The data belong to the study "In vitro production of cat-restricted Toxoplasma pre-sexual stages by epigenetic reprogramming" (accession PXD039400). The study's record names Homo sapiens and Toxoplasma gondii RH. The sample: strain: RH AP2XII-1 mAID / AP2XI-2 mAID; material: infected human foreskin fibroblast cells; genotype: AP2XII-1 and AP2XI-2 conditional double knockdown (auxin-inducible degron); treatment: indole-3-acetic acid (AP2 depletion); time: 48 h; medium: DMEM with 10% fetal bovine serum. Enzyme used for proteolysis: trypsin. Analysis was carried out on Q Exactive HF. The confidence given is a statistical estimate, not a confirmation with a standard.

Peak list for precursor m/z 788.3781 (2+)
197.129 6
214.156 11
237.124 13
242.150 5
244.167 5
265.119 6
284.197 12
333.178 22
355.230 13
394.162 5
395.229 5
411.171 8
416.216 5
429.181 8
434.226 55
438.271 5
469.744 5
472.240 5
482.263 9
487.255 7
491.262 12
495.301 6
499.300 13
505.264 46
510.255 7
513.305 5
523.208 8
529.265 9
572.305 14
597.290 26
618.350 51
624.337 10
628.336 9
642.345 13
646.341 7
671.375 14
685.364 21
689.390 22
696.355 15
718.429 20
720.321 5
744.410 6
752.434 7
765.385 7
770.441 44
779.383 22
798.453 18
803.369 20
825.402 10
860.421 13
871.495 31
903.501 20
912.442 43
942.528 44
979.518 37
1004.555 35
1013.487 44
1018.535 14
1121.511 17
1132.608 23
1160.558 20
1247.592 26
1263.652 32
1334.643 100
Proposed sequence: QISSFTSEVSDTFK, probability 0.90
Chemical formula: C69H106N16O26; Calculated monoisotopic mass: 1574.7464 Da; Precursor mass error: -3.0 ppm; Matched intensity: 20%; Bond coverage: 10 of 13; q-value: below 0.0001; Protein's organism: Toxoplasma gondii; Neutral mass: 1574.742 Da; Stretches of unproven order: Q1-I2, T12-K14
Peak annotations:
mz,ion
1013.487,y9
912.442,y8
1247.592,y11
597.290,y5
779.383,prec-H2O(2+)
1160.558,y10
696.355,y6
214.156,a2
825.402,y7
510.255,y4
416.216,b4
242.150,b2
395.229,y3